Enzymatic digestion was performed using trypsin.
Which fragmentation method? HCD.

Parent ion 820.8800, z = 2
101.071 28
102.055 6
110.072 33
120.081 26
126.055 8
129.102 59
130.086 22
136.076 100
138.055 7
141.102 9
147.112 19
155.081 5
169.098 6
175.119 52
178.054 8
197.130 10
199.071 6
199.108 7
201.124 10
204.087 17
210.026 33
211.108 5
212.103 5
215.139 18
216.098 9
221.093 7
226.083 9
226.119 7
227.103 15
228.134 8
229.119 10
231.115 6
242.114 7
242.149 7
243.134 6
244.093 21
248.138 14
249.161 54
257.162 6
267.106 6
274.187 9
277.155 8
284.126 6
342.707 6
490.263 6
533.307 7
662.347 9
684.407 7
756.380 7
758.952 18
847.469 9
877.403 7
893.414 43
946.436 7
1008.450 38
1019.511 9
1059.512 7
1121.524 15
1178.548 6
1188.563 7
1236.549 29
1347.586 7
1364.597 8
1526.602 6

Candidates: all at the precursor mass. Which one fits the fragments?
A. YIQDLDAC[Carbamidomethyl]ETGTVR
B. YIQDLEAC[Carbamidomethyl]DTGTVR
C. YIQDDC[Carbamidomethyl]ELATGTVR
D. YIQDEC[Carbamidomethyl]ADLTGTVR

A fits best. Matched b and y ions per candidate: 10 for A, 8 for B, 7 for C and 7 for D.

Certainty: 0.99
Fragment ions: 136.076 -> immonium Y | 249.161 -> a2+ | 175.119 -> y1+ | 893.414 -> y8+ | 1008.450 -> y9+ | 1236.549 -> y11+ | 101.071 -> immonium Q | 1121.524 -> y10+ | 662.347 -> y6+ | 274.187 -> y2+ | 1364.597 -> y12+ | 277.155 -> b2+ | 533.307 -> y5+ | 1347.586 -> y12-NH3+ | 102.055 -> immonium E | 257.162 -> y2-NH3+